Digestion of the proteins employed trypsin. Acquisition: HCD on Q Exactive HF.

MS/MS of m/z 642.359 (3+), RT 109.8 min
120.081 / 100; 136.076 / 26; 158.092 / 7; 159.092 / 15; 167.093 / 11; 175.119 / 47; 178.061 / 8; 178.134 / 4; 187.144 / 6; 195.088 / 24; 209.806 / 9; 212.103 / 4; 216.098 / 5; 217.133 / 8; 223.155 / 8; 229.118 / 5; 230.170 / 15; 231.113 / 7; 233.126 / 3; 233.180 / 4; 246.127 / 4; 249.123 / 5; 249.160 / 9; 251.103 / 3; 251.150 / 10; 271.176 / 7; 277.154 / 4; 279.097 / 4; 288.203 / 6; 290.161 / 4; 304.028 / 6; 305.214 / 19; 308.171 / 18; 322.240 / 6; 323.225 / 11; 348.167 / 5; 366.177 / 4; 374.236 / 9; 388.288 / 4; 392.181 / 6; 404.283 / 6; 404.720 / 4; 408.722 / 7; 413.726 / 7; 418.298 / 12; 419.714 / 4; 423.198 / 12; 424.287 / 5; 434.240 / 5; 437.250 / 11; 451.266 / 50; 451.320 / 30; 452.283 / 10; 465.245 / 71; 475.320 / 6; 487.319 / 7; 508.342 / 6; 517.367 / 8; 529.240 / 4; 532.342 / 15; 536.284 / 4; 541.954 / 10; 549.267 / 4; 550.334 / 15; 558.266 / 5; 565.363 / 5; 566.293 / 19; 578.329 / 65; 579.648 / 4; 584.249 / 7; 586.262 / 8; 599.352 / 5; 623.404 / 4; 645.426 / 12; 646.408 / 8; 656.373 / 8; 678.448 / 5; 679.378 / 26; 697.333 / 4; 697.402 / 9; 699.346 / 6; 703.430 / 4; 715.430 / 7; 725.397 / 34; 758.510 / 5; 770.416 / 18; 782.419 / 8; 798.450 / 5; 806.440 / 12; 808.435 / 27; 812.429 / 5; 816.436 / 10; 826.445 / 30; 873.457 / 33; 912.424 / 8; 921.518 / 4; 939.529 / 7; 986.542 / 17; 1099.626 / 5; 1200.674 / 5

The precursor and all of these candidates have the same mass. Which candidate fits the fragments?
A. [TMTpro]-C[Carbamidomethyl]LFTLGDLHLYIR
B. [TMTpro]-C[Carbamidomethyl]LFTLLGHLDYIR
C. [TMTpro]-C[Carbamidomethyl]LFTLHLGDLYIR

Answer: B

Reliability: 99%
Peak identities: 120.081 (imm F) | 136.076 (imm Y) | 158.092 (y1-NH3) | 167.093 (internal GH-CO) | 175.119 (y1) | 195.088 (internal GH) | 223.155 (internal HL-CO) | 229.118 (internal LD) | 231.113 (internal FT-H2O) | 249.123 (internal FT) | 249.160 (internal YI-CO) | 251.103 (internal DY-CO) | 251.150 (internal HL) | 271.176 (y2-NH3) | 277.154 (internal YI) | 279.097 (internal DY) | 288.203 (y2) | 305.214 (cleaved tag) | 308.171 (internal LGH) | 366.177 (internal HLD) | 392.181 (internal LDY) | 408.722 (y6 2+) | 423.198 (internal GHLD) | 434.240 (y3-NH3) | 437.250 (a1) | 451.266 (y3) | 465.245 (b1) | 529.240 (internal HLDY) | 549.267 (y4-NH3) | 550.334 (a2) | 566.293 (y4) | 578.329 (b2) | 679.378 (y5) | 697.402 (a3) | 725.397 (b3) | 798.450 (a4) | 808.435 (b4-H2O) | 816.436 (y6) | 826.445 (b4) | 873.457 (y7) | 921.518 (b5-H2O) | 939.529 (b5) | 986.542 (y8) | 1099.626 (y9) | 1200.674 (y10)
Probably mixed in: [TMTpro]-FFGNPFSQLYMDR (3+), giving 584.249 (y4) | 599.352 (b2) | 656.373 (b3) | 697.333 (y5) | 770.416 (b4) | 912.424 (y7)